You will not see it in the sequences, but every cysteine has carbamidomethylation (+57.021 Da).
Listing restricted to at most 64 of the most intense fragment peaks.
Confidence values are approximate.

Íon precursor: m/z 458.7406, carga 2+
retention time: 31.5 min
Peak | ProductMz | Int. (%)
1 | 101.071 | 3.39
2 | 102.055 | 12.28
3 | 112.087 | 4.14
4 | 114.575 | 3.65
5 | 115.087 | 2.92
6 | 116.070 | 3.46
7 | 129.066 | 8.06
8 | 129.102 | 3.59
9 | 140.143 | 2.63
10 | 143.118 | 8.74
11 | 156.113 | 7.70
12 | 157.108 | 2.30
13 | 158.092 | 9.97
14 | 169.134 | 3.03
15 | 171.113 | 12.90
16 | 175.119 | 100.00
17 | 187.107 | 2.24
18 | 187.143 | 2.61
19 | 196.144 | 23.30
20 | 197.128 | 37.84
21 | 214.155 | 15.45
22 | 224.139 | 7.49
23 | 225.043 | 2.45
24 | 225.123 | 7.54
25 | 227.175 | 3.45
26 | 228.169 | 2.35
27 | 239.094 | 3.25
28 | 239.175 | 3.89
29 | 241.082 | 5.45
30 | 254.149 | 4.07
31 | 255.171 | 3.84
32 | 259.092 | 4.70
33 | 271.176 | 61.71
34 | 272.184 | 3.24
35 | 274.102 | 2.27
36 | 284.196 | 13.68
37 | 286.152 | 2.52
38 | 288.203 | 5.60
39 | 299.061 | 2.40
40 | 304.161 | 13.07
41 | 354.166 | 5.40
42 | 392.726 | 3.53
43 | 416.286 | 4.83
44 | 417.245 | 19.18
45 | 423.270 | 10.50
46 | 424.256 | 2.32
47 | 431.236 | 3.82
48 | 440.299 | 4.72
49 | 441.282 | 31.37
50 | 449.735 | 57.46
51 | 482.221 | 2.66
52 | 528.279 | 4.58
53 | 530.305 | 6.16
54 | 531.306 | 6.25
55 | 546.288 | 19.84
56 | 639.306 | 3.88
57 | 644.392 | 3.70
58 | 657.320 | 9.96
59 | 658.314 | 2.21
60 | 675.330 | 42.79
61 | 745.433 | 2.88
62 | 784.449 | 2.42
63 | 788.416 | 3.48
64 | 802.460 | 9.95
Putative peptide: QIEELER
Chance of being right: 99%
Molecular formula: C38H65N11O15 | Calculated monoisotopic mass: 915.4662 Da | Mass error: +0.5 ppm | Share of listed intensity explained: 51% | Cleavages seen: 6 of 6 | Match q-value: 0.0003
Assigned peaks:
| m/z | ion |
|---|---|
| 101.071 | a1+ |
| 102.055 | E immonium |
| 112.087 | R-NH3 immonium |
| 157.108 | y1-H2O+ |
| 158.092 | y1-NH3+ |
| 175.119 | y1+ |
| 214.155 | a2+ |
| 224.139 | b2-H2O+ |
| 225.123 | b2-NH3+ |
| 241.082 | int EE-H2O |
| 259.092 | int EE |
| 286.152 | y2-H2O+ |
| 304.161 | y2+ |
| 354.166 | b3-NH3+ |
| 417.245 | y3+ |
| 449.735 | p-H2O++ |
| 482.221 | b4-H2O+ |
| 528.279 | y4-H2O+ |
| 546.288 | y4+ |
| 657.320 | y5-H2O+ |
| 675.330 | y5+ |
| 788.416 | y6+ |

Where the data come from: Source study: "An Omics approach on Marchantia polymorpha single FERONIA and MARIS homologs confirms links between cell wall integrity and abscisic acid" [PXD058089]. The sample originates from Marchantia polymorpha. Sample conditions: run type: fraction series; material: thallus with rhizoids; pooled conditions: Tak-1, Tak-2, Mpfer-1, Mpmri-1; extract: strong cation exchange fractionation; fraction: SCX fraction 6. The sample was digested using trypsin. These are HCD spectra acquired on Q Exactive Plus.